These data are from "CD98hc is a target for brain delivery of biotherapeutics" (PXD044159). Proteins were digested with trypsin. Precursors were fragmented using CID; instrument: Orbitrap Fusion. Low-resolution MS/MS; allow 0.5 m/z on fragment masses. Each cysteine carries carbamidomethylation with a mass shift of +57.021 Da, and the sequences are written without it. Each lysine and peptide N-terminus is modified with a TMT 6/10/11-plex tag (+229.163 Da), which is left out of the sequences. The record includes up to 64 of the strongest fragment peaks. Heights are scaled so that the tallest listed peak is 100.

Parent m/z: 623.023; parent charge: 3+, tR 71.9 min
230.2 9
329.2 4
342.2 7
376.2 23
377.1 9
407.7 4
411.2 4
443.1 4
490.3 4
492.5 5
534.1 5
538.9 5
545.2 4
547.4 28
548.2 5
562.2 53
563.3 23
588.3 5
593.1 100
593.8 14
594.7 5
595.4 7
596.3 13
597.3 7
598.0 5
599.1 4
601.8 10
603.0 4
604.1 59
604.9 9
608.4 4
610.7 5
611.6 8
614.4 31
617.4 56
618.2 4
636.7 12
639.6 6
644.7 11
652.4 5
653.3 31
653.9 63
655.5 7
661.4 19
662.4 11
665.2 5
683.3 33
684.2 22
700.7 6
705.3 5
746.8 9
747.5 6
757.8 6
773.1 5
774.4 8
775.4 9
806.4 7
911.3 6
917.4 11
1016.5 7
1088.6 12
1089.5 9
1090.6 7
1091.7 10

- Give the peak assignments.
  376.2,y1
562.2,y2
661.4,y3
774.4,y4
593.1,y8++
636.7,y9++
230.2,b3++
596.3,b4
683.3,b5
342.2,b5++
547.4,b9++
604.1,b10++
653.3,b11++
545.2,y2-NH3
665.2,b5-H2O
746.8,b12++ or y11-NH3++
377.1,y1 iso1
563.3,y2 iso1
597.3,b4 iso1
662.4,y3 iso1

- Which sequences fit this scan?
  GATHSPPTDLVWK
How sure: near certain, 99%
Not ruled out: none close

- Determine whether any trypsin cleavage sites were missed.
  Count: 0.

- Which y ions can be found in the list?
  y1, y2, y3, y4, y8 and y9.

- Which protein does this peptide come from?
  Prelamin-A/C (LMNA, P02545), residues 503 to 515.